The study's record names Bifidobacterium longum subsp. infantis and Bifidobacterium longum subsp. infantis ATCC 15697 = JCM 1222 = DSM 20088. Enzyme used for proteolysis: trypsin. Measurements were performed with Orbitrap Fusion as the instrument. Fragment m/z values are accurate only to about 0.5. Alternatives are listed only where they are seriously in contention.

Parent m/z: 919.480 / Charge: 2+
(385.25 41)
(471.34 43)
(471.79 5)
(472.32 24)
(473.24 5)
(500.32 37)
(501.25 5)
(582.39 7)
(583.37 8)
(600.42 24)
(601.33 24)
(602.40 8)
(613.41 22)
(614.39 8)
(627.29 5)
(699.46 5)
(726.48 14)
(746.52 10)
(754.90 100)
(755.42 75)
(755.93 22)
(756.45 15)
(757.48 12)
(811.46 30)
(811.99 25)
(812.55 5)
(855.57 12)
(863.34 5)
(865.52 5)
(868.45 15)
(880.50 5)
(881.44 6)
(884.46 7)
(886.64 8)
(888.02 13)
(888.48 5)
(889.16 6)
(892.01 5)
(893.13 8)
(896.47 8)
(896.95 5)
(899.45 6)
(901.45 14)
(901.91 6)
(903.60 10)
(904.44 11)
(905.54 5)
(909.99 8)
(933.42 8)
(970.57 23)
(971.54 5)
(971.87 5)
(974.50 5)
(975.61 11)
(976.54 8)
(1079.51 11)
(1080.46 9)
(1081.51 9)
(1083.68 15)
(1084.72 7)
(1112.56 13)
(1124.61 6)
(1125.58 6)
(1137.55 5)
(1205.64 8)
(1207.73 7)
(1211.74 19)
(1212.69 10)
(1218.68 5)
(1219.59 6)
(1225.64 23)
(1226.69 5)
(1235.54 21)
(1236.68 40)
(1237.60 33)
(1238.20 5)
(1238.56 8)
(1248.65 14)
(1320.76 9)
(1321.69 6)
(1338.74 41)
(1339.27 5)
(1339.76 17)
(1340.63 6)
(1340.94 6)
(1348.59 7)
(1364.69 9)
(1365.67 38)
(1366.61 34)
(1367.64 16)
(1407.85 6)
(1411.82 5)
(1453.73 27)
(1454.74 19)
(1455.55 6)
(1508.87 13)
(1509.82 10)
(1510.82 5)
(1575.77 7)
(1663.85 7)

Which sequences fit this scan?
TDLPAEQLDEILDPIR
Match confidence: 99%

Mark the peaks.
385.25 [y3], 500.32 [y4], 613.41 [y5], 726.48 [y6], 855.57 [y7], 970.57 [y8], 1083.68 [y9], 1211.74 [y10], 1411.82 [y12], 1508.87 [y13], 754.90 [y13++], 811.46 [y14++], 627.29 [b6], 755.42 [b7], 868.45 [b8], 1112.56 [b10], 1225.64 [b11], 1338.74 [b12], 1453.73 [b13], 1663.85 [b15], 1207.73 [b11-H2O], 1320.76 [b12-H2O], 501.25 [y4 isotope], 614.39 [y5 isotope], 971.54 [y8 isotope], 1084.72 [y9 isotope], 1212.69 [y10 isotope], 1226.69 [b11 isotope], 1454.74 [b13 isotope], 1509.82 [y13 isotope]